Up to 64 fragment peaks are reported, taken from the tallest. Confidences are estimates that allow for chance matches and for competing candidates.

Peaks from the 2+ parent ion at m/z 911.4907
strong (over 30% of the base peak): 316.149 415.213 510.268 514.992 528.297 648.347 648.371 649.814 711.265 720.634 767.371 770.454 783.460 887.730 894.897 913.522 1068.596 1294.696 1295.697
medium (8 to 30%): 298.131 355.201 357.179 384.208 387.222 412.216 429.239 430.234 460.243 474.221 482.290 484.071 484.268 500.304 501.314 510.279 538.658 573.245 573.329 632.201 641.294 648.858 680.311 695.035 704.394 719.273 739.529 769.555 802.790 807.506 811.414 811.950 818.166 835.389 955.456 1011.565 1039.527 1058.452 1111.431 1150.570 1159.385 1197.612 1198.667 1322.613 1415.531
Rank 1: TVDVLPEGVEPLLVEGR, almost certain
Precursor mass error: -11.8 ppm; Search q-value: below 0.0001; Neutral mass: 1820.967 Da
Identified fragments: [(460.243, "y4"), (573.329, "y5"), (783.460, "y7"), (1011.565, "y9"), (1068.596, "y10"), (1294.696, "y12"), (704.394, "y13²⁺"), (316.149, "b3"), (415.213, "b4"), (528.297, "b5"), (811.414, "b8"), (1039.527, "b10"), (510.279, "b5-H2O"), (387.222, "a4"), (500.304, "a5"), (1295.697, "y12+i")]

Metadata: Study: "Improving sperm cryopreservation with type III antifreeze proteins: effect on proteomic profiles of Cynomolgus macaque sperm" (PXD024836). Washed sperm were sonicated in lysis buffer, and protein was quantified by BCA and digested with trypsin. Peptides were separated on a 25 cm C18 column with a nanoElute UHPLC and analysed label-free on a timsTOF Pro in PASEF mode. Sample details: organism: Macaca fascicularis; material: sperm. Protease: trypsin. The instrument used was timsTOF Pro.